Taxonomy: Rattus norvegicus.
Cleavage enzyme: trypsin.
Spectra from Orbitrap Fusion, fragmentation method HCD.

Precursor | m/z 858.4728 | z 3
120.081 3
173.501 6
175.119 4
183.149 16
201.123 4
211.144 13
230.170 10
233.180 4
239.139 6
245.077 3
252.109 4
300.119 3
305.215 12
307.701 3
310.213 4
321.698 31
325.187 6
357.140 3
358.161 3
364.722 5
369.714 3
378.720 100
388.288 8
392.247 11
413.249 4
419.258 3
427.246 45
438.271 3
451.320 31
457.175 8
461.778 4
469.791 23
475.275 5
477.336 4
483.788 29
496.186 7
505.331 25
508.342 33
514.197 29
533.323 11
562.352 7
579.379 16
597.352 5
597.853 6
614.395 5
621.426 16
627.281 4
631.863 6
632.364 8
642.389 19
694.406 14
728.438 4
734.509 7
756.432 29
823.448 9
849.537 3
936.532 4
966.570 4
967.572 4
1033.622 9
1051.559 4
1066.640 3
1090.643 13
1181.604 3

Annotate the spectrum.
- 451.32: y1 +K[+304.2071]
- 579.38: y2 +Q
- 694.41: y3 +D
- 823.45: y4 +E
- 936.53: y5 +L
- 1051.56: y6 +D
- 392.25: b1 +[+304.2071]-S
- 505.33: b2 +L
- 642.39: b3 +H
- 321.70: b3^2
- 756.43: b4 +N
- 378.72: b4^2
- 427.25: b5^2 +P
- 966.57: b6 +I
- 483.79: b6^2
- 533.32: b7^2 +V
- 597.35: b8^2 +Q
- 562.35: y2-17
- 369.71: b4-18^2
- 475.28: b6-17^2
- 631.86: b9-18^2
- 477.34: a2
- 614.40: a3
- 728.44: a4
- 183.15: int PI-28
- 201.12: int SL
- 211.14: int PI
- 245.08: int ED
- 252.11: int HN
- 310.21: int PIV
- 325.19: int NPI
- 358.16: int LED
- 438.27: int PIVQ
- 305.22: whole tag
- 597.85: b8^2 13C
- 632.36: b9-18^2 13C
- 967.57: b6 13C

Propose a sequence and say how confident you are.
1. [+304.2071]-SLHNPIVQSLEDLEDQK[+304.2071] (99%)